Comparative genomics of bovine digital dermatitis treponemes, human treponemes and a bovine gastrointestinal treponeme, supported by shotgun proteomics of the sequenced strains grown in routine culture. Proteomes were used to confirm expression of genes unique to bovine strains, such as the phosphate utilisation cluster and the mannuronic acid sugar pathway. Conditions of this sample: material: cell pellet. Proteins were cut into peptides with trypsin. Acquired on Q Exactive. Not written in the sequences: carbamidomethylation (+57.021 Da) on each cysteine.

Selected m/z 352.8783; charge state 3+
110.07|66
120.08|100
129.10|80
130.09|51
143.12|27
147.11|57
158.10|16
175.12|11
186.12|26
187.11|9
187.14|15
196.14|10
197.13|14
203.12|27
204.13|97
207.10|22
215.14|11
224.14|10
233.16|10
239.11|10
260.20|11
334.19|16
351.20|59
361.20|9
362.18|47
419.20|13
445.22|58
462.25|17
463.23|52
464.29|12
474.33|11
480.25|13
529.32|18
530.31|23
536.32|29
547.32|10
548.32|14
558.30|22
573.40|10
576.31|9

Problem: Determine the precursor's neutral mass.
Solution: Neutral mass = 3 × (m/z − 1.00728) = 1055.613 Da.

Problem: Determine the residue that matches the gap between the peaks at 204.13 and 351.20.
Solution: Spacing 147.07 -> phenylalanine (F), residue mass 147.07.

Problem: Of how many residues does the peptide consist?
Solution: Residues: 9.

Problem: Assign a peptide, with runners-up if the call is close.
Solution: QIHTILFGK
Est. probability: 0.99

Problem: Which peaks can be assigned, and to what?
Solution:
m/z 147.11: y1
m/z 204.13: y2
m/z 351.20: y3
m/z 464.29: y4
m/z 480.25: b4
m/z 129.10: y1-H2O
m/z 130.09: y1-NH3
m/z 186.12: y2-H2O
m/z 187.11: y2-NH3
m/z 224.14: b2-H2O
m/z 361.20: b3-H2O
m/z 362.18: b3-NH3
m/z 462.25: b4-H2O
m/z 463.23: b4-NH3
m/z 576.31: b5-NH3
m/z 187.14: internal TI-CO
m/z 197.13: internal TI-H2O
m/z 215.14: internal TI
m/z 239.11: internal HT
m/z 110.07: Imm-H
m/z 120.08: Imm-F

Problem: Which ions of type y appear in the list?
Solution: y1, y2, y3 and y4.

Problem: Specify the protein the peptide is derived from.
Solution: Transcription elongation factor GreA (greA, A0AA87NKW6, Treponema medium), residues 666 to 674.

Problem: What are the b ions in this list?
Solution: b4.

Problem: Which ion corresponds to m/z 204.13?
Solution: m/z 204.13 is identified as y2, representing the last 2 residues (GK), charge 1+.